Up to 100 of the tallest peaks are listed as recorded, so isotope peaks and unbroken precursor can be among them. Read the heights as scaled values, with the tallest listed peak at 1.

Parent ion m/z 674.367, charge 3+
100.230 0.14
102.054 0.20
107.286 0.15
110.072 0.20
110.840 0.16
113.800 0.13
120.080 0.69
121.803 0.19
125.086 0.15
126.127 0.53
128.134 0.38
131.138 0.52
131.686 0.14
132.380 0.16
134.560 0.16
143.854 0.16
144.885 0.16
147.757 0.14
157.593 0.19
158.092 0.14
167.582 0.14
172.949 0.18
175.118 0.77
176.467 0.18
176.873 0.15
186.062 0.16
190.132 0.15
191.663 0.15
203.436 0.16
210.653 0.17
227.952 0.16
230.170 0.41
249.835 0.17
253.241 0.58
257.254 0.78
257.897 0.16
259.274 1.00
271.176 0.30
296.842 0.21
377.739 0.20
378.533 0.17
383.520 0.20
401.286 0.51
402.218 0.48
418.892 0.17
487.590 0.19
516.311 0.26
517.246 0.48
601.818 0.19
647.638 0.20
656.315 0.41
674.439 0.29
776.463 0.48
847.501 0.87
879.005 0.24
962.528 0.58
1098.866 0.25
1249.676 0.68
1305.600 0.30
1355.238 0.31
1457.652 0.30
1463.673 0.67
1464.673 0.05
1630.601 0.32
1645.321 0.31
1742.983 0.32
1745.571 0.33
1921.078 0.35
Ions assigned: y1 +R (175.118), y3 +LI (401.286), y4 +D (516.311), y6 +FL (776.463), y7 +A (847.501), y8 +D (962.528), y11 +SSI (1249.676), b2 +[TMT6plex]-GD (402.218), b3 +D (517.246), y1-NH3 (158.092), y2-NH3 (271.176), b4-NH3 (656.315), imm. F (120.080), intact tag (230.170), reporter (126.127), reporter (128.134), reporter (131.138)
Leading candidate: [TMT6plex]-GDDRVSSIDAFLDLIR
Conf.: 99%
Calculated monoisotopic mass: 2020.0792 Da
Protein: Amino acid transporter (MGAL_10B027550, A0A8B6ELF1)
Protein positions: 162-177
Observed mass: 2020.079 Da

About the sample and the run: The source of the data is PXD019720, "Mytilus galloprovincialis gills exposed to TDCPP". Organism(s): Mytilus galloprovincialis. The sample: run type: fraction series; material: gills; mixed conditions: control, solvent control (acetone) and TDCPP 10 µg/L at 7 and 28 days; extract: high pH reversed-phase peptide fraction; fraction: fraction 5. Protease for the digest: trypsin. Instrument = LTQ Orbitrap Elite.